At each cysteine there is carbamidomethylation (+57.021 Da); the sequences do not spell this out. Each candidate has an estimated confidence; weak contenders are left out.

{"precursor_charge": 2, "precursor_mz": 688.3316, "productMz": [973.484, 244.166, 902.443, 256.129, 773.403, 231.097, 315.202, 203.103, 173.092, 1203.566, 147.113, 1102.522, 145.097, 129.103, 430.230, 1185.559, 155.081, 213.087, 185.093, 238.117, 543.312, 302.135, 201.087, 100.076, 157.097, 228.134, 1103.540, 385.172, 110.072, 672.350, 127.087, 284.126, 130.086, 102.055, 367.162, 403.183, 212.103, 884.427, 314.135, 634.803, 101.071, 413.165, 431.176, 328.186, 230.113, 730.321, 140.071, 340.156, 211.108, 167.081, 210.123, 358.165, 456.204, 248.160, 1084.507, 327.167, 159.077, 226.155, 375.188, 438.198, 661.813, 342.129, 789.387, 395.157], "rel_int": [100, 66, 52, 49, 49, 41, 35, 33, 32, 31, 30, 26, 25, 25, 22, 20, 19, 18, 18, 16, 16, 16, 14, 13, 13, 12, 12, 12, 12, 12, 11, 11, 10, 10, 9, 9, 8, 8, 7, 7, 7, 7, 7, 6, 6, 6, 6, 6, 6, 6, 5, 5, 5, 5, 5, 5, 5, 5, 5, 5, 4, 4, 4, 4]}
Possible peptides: {"ATTEAETEIDAPK": "high, 99%"}
PTMs: none
Monoisotopic mass: 1374.6515 Da
Mass error: -2.0 ppm
Share of listed intensity explained: 79%
Protein match: Tenascin N (tnn, F1QSR3)
Species: Danio rerio
Stretches of unproven order: A1-T2
Fragment annotation: 102.055 E immonium; 129.103 y1-H2O; 130.086 y1-NH3; 145.097 a2; 147.113 y1; 155.081 b2-H2O; 173.092 b2; 185.093 int. TT-H2O; 201.087 int. EA; 203.103 int. TT; 213.087 int. TE-H2O; 226.155 y2-H2O; 231.097 int. TE; 244.166 y2; 256.129 b3-H2O; 284.126 int. DAP; 302.135 int. TEA; 315.202 y3; 375.188 a4; 385.172 b4-H2O; 403.183 b4; 430.230 y4; 431.176 int. TEAE; 456.204 b5-H2O; 543.312 y5; 672.350 y6; 773.403 y7; 884.427 y8-H2O; 902.443 y8; 973.484 y9; 1084.507 y10-H2O; 1102.522 y10; 1185.559 y11-H2O; 1203.566 y11

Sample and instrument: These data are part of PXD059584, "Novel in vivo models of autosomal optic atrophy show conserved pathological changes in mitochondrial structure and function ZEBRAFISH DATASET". Biological source: Danio rerio. Sample conditions: material: larval heads. Peptides were produced with trypsin as the protease. The spectra were recorded on Q Exactive. The software merged each recognised isotope cluster into one peak at charge 1.